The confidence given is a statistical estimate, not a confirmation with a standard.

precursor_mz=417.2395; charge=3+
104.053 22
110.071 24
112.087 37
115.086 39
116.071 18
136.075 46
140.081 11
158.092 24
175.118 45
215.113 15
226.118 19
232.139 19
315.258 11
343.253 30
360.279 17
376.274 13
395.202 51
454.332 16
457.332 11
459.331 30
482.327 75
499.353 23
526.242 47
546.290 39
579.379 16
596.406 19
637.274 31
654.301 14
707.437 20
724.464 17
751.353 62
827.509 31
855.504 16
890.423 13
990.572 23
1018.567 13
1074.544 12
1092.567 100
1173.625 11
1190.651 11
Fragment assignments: 175.118 y1+ +R | 232.139 y2+ +G | 395.202 y3+ +Y | 526.242 y4+ +M | 654.301 y5+ +Q | 751.353 y6+ +P | 343.253 b1+ +[+229.1629]-L | 499.353 b2+ +R | 596.406 b3+ +P | 724.464 b4+ +Q | 855.504 b5+ +M | 1018.567 b6+ +Y | 158.092 y1-NH3+ | 215.113 y2-NH3+ | 637.274 y5-NH3+ | 890.423 y7-NH3+ | 482.327 b2-NH3+ | 579.379 b3-NH3+ | 707.437 b4-NH3+ | 315.258 a1+ | 827.509 a5+ | 990.572 a6+ | 226.118 PQ internal | 104.053 M immonium | 112.087 R-NH3 immonium | 136.075 Y immonium
Matches:
- [+229.1629]-LRPQMYGR	0.99
Modified residues: a TMT 6/10/11-plex tag on the N-terminus
Intensity explained: 68%
Bond coverage: 7 of 7
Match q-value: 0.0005
From protein: Uncharacterized protein (NEMVEDRAFT_v1g214960, A7SNH9)
Protein positions: 1118-1125

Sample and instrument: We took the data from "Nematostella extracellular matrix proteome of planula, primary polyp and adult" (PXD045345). The sample comes from Nematostella vectensis. Sample details: material: decellularized mesoglea (extracellular matrix). Digestion was done with trypsin. Spectra were acquired on Q Exactive.